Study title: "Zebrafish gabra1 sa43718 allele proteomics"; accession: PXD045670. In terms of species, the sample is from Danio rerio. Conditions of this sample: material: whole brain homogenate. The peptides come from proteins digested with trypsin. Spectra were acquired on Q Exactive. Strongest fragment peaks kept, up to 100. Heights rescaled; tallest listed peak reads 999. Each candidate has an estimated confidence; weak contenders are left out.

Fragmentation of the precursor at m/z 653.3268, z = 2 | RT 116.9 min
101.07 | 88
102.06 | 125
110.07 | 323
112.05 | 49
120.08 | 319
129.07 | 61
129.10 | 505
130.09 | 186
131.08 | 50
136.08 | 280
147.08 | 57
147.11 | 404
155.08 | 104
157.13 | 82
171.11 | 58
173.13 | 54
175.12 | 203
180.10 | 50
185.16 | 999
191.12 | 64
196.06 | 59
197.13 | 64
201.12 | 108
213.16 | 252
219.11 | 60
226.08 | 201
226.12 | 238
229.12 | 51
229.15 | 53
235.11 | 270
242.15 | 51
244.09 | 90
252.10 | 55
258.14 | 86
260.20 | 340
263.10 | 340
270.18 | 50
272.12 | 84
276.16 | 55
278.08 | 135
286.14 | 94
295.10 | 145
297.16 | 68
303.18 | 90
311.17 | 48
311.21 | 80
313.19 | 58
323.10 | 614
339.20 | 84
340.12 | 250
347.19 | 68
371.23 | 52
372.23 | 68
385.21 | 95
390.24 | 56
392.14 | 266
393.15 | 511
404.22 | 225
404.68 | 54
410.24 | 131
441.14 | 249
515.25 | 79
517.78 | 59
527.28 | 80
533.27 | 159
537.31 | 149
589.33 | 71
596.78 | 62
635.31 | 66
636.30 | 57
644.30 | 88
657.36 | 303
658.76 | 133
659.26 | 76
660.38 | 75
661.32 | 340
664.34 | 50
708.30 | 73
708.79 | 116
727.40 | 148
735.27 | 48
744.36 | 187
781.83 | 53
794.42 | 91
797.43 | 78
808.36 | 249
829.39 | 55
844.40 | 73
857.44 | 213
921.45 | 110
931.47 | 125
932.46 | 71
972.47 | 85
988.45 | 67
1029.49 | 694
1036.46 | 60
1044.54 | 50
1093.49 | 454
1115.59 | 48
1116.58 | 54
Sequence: LVGDLM[Oxidation]QETGAR
P(correct): 0.99
Competing matches: n/a
Theoretical neutral mass: 1304.6395 Da | Mass error: -0.3 ppm | Share of listed intensity explained: 34% | Bonds covered: 10 of 11 | Protein match: Vigilin (hdlbpa, A0A8M2BDG6) | Organism: Danio rerio | Observed mass: 1304.639 Da
Peak labels:
101.07: imm. Q
102.06: imm. E
175.12: y1
185.16: a2
213.16: b2
270.18: b3
272.12: int VGD
286.14: int GDL
303.18: y3
385.21: b4
404.22: y4
404.68: y7^2
515.25: y5-H2O
533.27: y5
596.78: y11^2
644.30: y6-NH3
661.32: y6
744.36: y7-CH4SO
808.36: y7
857.44: y8-CH4SO
921.45: y8
972.47: y9-CH4SO
1029.49: y10-CH4SO
1036.46: y9
1093.49: y10